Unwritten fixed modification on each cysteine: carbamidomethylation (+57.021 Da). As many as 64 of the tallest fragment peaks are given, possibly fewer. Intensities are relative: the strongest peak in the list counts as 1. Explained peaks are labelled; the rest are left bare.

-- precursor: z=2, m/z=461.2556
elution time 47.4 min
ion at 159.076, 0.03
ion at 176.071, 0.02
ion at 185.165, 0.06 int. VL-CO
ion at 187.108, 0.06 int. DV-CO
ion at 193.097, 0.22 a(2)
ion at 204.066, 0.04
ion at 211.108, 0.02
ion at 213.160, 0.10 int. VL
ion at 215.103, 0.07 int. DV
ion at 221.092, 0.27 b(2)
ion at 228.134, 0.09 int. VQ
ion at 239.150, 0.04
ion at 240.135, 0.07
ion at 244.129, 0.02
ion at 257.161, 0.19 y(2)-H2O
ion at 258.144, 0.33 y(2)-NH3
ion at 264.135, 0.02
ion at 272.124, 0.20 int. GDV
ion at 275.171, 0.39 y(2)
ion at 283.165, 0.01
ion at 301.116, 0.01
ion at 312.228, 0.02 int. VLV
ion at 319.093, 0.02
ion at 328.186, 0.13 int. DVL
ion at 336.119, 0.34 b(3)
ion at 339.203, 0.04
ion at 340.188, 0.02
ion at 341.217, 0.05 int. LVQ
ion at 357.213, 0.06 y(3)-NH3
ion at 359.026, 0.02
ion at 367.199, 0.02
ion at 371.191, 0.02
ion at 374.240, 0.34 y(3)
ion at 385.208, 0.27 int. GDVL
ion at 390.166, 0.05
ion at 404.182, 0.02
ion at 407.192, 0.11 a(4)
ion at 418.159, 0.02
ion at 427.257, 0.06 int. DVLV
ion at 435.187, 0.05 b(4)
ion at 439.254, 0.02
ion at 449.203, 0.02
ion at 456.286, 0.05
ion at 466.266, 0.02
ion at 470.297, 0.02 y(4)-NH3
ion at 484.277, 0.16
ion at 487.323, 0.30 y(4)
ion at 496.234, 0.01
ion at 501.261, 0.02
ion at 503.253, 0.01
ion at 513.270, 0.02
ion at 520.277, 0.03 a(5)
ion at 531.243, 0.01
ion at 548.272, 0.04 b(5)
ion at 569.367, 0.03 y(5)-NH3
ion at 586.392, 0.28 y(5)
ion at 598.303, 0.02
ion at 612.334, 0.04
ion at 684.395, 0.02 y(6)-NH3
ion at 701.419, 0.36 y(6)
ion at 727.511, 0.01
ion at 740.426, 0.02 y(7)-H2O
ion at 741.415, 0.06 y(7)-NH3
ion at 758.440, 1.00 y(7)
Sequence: YGDVLVQK
Assignment confidence: confident, 99%
PTMs: none
Formula: C42H68N10O13
Theoretical neutral mass: 920.4967 Da
Mass error: -0.1 ppm
Share of listed intensity explained: 86%
Observed mass: 920.497 Da
Order not shown by the fragments: Q7-K8

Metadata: Derived from Aquifex aeolicus. Sample details: strain: VF5; material: cells; medium: SME mineral medium with thiosulfate under H2/CO2; time: late exponential phase; extract: total protein extract (5% SDS), S-Trap digestion. The sample was digested using trypsin. Instrument: Q Exactive; fragmentation: HCD.